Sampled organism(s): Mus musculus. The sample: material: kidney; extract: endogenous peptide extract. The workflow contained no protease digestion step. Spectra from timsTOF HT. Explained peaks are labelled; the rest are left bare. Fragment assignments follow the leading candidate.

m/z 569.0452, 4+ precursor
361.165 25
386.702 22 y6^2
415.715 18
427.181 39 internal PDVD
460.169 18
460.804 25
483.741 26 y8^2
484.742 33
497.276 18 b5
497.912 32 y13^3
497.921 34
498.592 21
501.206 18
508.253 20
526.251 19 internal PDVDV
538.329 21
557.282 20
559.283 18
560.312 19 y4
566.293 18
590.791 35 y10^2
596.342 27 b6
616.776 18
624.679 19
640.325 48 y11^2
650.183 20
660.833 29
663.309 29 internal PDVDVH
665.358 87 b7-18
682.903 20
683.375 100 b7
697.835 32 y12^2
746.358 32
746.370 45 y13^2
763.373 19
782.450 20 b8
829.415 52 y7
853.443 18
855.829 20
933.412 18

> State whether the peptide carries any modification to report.
No.

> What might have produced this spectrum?
GPKVDVSVPDVDVHGPDWNLK
ID confidence: near certain, 99%